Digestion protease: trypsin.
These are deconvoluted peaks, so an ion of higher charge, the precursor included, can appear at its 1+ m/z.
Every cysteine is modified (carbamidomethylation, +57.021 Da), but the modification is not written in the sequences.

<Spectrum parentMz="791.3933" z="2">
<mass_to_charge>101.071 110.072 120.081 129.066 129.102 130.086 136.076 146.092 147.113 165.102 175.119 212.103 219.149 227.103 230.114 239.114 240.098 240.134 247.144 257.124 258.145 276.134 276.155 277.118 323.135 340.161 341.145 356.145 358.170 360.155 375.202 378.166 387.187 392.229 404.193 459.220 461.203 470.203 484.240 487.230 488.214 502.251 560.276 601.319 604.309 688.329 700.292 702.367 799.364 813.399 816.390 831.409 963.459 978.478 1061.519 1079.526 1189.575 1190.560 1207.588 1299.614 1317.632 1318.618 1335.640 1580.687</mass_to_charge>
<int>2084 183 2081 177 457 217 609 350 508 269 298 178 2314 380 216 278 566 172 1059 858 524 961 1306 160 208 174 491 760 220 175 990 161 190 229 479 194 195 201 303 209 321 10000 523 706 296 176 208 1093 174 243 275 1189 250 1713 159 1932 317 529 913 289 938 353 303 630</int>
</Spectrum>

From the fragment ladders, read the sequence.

For precursor m/z 791.3933 and charge 2+: neutral mass 1580.772 Da.

For the y series, read from the C-terminus and start from water plus a proton (19.018):
y1 147.113: +128.095 = K
y2 276.155: +129.042 = E
y4 502.251: +226.096 = a gap (could be E + P, in either order)
y5 601.319: +99.068 = V
y6 702.367: +101.048 = T
y7 831.409: +129.042 = E
y8 978.478: +147.069 = F
y9 1079.526: +101.048 = T
y10 1207.588: +128.062 = Q
y11 1335.640: +128.052 = Q
From the end of the y ladder to the whole peptide (MH+): 246.14 = a gap (could be F + V, in either order)

b ions in order from the N-terminus, measured from a proton (1.007):
b2 247.144: +246.137 = a gap (could be F + V, in either order)
b3 375.202: +128.058 = Q
b5 604.309: +229.107 = a gap (could be Q + T, in either order)

Combined: [246.137]QQTFETV[226.096]EK. These steps give only the mass of each gap.

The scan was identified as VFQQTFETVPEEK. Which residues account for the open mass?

The gap of 246.137 is VF, calculated 246.137.
The gap of 226.096 is PE, calculated 226.095.
Calculated mass 1580.772 Da; observed 1580.772 Da.

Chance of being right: 99%
Ion assignments: 101.071 Q immonium; 120.081 F immonium; 129.102 y1-H2O; 130.086 y1-NH3; 147.113 y1; 212.103 internal-QT-H2O; 219.149 a2; 227.103 internal-PE; 230.114 internal-QT; 247.144 b2; 257.124 internal-QQ; 258.145 y2-H2O; 276.134 internal-FQ; 276.155 y2; 277.118 internal-FE; 340.161 internal-QQT-H2O; 356.145 internal-PEE; 358.170 internal-QQT; 360.155 internal-TFE-H2O; 375.202 b3; 378.166 internal-TFE; 387.187 y3-H2O; 404.193 internal-FQQ; 484.240 y4-H2O; 502.251 y4; 601.319 y5; 604.309 b5; 702.367 y6; 813.399 y7-H2O; 831.409 y7; 963.459 b8-H2O; 978.478 y8; 1061.519 y9-H2O; 1079.526 y9; 1189.575 y10-H2O; 1190.560 y10-NH3; 1207.588 y10; 1317.632 y11-H2O; 1318.618 y11-NH3; 1335.640 y11